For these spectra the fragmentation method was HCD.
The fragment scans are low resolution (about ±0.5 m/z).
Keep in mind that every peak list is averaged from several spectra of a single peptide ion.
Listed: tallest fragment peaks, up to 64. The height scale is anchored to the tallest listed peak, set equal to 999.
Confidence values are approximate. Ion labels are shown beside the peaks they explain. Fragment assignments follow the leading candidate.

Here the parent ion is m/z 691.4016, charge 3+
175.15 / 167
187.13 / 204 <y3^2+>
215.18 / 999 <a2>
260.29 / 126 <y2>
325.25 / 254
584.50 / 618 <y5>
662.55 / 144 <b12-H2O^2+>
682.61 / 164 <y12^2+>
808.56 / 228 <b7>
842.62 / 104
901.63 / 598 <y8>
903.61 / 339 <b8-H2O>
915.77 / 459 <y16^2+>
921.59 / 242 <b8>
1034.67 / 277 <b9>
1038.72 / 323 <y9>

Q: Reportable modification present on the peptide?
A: No, none.

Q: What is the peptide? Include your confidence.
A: {"EIDTIHVIIHIGFPNLLK": "very strong, 99%"}

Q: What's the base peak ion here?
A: m/z 215.18 represents a2, namely the first 2 residues (EI), charge 1+, minus CO.

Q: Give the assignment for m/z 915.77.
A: The m/z 915.77 peak is y16^2+, meaning the last 16 residues (DTIHVIIHIGFPNLLK), charge 2+.

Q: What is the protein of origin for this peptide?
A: Small ribosomal subunit protein uS3c (rps3, P06586), residues 76 to 93.